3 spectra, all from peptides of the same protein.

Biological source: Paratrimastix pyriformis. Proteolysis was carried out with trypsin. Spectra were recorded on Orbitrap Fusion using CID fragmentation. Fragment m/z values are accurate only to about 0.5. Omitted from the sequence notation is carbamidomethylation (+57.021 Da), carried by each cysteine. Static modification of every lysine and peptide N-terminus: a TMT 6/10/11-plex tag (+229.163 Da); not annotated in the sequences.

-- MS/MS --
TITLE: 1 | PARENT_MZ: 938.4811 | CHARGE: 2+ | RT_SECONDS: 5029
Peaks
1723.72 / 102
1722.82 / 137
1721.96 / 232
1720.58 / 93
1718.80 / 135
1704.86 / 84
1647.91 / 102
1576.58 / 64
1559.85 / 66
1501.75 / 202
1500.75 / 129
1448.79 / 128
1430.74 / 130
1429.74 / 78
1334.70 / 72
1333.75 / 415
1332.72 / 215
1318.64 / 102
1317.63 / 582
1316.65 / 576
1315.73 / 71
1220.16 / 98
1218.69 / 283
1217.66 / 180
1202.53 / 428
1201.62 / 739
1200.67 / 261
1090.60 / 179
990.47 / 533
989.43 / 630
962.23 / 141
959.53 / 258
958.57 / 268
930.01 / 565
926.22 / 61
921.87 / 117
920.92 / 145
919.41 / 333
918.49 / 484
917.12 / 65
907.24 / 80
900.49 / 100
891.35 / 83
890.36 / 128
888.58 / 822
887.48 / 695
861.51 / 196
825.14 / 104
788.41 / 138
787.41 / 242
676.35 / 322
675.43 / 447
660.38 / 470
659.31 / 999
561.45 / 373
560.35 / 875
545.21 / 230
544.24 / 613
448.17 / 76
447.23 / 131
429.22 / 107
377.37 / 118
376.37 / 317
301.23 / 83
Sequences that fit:
  AQDDQMAPDDLAK (0.99)
Ion assignments:
- 301.23: b1
- 376.37: y1
- 429.22: b2
- 447.23: y2
- 544.24: b3
- 545.21: b3 isotope
- 560.35: y3
- 561.45: y3 isotope
- 659.31: b4
- 660.38: b4 isotope
- 675.43: y4
- 787.41: b5
- 887.48: y6
- 900.49: b6-H2O
- 918.49: b6
- 919.41: b6 isotope
- 958.57: y7
- 989.43: b7
- 1200.67: y9-NH3
- 1201.62: b9
- 1202.53: b9 isotope
- 1217.66: y9
- 1315.73: y10-NH3
- 1316.65: b10
- 1317.63: b10 isotope
- 1332.72: y10
- 1430.74: y11-NH3
- 1500.75: b12

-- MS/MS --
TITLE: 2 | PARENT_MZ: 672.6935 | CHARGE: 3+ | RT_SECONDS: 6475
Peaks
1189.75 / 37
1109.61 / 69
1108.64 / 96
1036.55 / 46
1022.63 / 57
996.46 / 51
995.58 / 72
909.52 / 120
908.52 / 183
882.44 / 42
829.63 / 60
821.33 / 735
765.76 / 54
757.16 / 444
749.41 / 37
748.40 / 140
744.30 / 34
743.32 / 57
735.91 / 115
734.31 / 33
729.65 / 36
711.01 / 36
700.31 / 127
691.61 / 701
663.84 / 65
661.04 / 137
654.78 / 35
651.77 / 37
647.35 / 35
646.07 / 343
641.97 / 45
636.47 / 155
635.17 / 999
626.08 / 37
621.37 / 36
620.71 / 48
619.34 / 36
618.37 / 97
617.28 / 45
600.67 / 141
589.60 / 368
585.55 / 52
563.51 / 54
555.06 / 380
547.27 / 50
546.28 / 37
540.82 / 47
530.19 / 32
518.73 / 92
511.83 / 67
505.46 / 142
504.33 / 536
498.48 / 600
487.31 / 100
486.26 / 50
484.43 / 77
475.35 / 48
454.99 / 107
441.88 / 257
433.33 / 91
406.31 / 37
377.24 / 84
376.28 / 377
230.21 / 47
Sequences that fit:
  GHEEEALICLMQK (0.99)
Ion assignments:
- 376.28: y1
- 377.24: y1 isotope
- 441.88: b6^2+
- 454.99: y5^2+
- 487.31: y2-NH3
- 498.48: b7^2+
- 504.33: y2
- 505.46: y2 isotope
- 555.06: b8^2+
- 618.37: y3-NH3
- 619.34: y3-NH3 isotope
- 635.17: b9^2+
- 691.61: b10^2+
- 748.40: y4
- 749.41: y4 isotope
- 757.16: b11^2+
- 821.33: b12^2+
- 882.44: b6
- 908.52: y5
- 909.52: y5 isotope
- 995.58: b7
- 996.46: b7 isotope
- 1108.64: b8
- 1109.61: b8 isotope

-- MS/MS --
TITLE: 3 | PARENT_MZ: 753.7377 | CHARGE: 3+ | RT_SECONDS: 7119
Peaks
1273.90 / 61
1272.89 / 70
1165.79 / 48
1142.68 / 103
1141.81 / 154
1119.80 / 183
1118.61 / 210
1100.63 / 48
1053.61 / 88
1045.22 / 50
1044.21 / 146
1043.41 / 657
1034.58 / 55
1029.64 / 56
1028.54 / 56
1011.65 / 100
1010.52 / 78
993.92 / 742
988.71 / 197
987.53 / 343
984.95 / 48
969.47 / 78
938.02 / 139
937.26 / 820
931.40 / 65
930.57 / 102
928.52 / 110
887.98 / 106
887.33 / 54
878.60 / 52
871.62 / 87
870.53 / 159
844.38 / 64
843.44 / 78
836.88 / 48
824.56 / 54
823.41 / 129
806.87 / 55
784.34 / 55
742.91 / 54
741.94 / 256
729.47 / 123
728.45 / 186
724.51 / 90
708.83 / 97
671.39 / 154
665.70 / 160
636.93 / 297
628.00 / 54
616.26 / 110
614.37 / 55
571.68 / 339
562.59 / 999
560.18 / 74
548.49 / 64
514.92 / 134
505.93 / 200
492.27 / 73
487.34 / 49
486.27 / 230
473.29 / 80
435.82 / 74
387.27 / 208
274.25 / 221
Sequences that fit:
  GADVGQIGTIMGSDGGQVIVR (0.99)
Ion assignments:
- 274.25: y2
- 387.27: y3
- 473.29: b3
- 486.27: y4
- 487.34: y4 isotope
- 514.92: b9^2+
- 562.59: b10-H2O^2+
- 571.68: b10^2+
- 614.37: y5
- 616.26: y12^2+
- 628.00: b11-H2O^2+
- 636.93: b11^2+
- 665.70: b12^2+
- 671.39: y6
- 708.83: b13^2+
- 728.45: y7
- 823.41: b16^2+
- 843.44: y8
- 870.53: b7
- 871.62: b7 isotope
- 878.60: b17-H2O^2+
- 930.57: y9
- 931.40: y9 isotope
- 937.26: b18^2+
- 987.53: y10
- 988.71: y10 isotope
- 993.92: b19^2+
- 1010.52: b9-H2O
- 1028.54: b9
- 1043.41: b20^2+
- 1100.63: y11-H2O
- 1118.61: y11
- 1119.80: y11 isotope

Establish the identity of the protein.
Transcription elongation factor SPT5 (PAPYR_9632, A0ABQ8U7U9).

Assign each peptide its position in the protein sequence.
GHEEEALICLMQK (117-129), AQDDQMAPDDLAK (351-363), GADVGQIGTIMGSDGGQVIVR (1093-1113).

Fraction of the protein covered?
That is 47 of 1133 residues, so 4%.